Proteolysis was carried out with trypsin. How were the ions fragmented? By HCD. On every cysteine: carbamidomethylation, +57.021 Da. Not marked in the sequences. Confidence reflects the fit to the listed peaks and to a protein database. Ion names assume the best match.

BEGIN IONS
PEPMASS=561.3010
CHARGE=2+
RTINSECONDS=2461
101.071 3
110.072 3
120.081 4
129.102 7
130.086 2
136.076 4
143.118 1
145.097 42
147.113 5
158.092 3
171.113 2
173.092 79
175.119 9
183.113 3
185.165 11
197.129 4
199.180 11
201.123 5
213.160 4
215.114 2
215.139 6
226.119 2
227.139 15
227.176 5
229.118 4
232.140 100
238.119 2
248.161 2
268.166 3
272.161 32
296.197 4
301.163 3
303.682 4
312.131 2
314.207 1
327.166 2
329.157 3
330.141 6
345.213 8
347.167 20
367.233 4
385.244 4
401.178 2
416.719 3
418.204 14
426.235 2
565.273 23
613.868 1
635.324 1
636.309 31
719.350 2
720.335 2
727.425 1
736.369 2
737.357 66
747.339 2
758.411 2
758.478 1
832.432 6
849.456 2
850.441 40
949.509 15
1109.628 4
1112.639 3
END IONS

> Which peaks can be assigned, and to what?
* 175.119 = y1+
* 232.140 = y2+
* 347.167 = y3+
* 850.441 = y7+
* 215.139 = b2+
* 272.161 = b3+
* 158.092 = y1-NH3+
* 215.114 = y2-NH3+
* 329.157 = y3-H2O+
* 330.141 = y3-NH3+
* 832.432 = y7-H2O+
* 416.719 = y7-H2O++
* 197.129 = b2-H2O+
* 758.411 = b7-NH3+
* 120.081 = Imm-F

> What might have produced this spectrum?
ITGKEVFDGR
Confidence: 0.90
Probable second peptide in the scan: TAVLTAFANGR (2+, m/z 560.81): b2+ 173.092, b4+ 385.244, y6+ 635.324, y7+ 736.369, y8+ 849.456